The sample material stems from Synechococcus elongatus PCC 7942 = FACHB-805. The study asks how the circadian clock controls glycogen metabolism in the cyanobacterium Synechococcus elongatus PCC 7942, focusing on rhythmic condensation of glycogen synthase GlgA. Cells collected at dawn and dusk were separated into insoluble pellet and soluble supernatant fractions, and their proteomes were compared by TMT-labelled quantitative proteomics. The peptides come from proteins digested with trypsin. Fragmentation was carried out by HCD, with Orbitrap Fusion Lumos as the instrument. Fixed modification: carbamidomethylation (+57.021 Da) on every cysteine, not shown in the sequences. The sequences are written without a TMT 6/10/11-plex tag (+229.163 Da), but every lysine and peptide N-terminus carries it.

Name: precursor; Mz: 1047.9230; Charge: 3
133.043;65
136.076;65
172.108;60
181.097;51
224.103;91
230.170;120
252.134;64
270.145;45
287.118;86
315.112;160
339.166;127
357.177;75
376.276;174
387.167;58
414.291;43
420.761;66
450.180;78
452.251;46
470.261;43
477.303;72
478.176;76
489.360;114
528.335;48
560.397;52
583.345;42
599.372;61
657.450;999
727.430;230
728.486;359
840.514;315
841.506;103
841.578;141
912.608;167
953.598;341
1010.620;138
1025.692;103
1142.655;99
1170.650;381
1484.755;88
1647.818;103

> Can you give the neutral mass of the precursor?
3140.747 Da [(m/z − 1.00728) × 3].

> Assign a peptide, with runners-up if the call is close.
IANAQLIGCPGCYPTASLLALAPALK, firm

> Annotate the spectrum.
133.043 -> Imm-C(cam), 136.076 -> Imm-Y, 230.170 -> intact tag, 252.134 -> int PTA-H2O, 270.145 -> int PTA, 315.112 -> int GCP, 357.177 -> int PTAS, 376.276 -> y1, 414.291 -> b2, 470.261 -> int PTASL, 478.176 -> int PGCY, 489.360 -> y2, 528.335 -> b3, 560.397 -> y3, 583.345 -> int PTASLL, 599.372 -> b4, 657.450 -> y4, 727.430 -> b5, 728.486 -> y5, 840.514 -> b6, 841.506 -> b6 isotope, 841.578 -> y6, 912.608 -> y7, 953.598 -> b7, 1010.620 -> b8, 1025.692 -> y8, 1142.655 -> a9, 1170.650 -> b9, 1484.755 -> b12, 1647.818 -> b13

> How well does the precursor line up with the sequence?
The calculated m/z comes out at 1047.9238, for an error of -0.8 ppm.

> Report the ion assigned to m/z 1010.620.
At m/z 1010.620: b8, corresponding to the first 8 residues (IANAQLIG), charge 1+.

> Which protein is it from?
N-acetyl-gamma-glutamyl-phosphate reductase (argC, Q31NA6), residues 144 to 169.

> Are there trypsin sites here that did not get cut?
The peptide contains none.